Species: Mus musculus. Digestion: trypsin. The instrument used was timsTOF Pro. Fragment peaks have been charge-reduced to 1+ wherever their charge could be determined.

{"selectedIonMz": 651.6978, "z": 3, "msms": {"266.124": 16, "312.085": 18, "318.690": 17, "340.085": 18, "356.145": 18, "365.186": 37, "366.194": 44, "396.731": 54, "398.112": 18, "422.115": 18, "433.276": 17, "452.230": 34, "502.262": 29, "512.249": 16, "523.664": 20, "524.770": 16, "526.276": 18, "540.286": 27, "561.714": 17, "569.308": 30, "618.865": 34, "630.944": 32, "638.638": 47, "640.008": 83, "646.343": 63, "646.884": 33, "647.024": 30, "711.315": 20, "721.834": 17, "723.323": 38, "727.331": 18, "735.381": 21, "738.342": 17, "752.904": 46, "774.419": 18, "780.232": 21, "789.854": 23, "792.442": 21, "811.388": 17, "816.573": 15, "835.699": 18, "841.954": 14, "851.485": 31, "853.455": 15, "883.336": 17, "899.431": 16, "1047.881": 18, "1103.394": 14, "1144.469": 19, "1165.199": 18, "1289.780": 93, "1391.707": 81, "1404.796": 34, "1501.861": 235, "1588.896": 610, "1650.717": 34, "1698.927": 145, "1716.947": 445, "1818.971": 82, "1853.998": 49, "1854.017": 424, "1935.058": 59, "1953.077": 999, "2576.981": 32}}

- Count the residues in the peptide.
  A total of 17 residues.

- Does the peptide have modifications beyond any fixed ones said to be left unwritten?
  No modifications to list.

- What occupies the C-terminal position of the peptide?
  Arginine (R)

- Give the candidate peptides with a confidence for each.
  * VHQSPDGTLLIHNLRPR (99%)

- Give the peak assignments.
  m/z 266.12: internal-HQ
m/z 365.19: b(3)
m/z 396.73: y(6)(2+)
m/z 452.23: b(4)
m/z 524.77: b(10)(2+)
m/z 1289.78: y(11)
m/z 1404.80: y(12)
m/z 1501.86: y(13)
m/z 1588.90: y(14)
m/z 1698.93: y(15)-H2O
m/z 1716.95: y(15)
m/z 1854.02: y(16)
m/z 1953.08: p

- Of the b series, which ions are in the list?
  b3, b4 and b10.

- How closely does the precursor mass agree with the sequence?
  Since the calculated m/z is 651.6974, the error works out to +0.6 ppm.

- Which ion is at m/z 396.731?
  The ion at m/z 396.731 is y(6)(2+), corresponding to the last 6 residues (HNLRPR), charge 2+.

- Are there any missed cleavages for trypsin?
  Missed cleavages: none.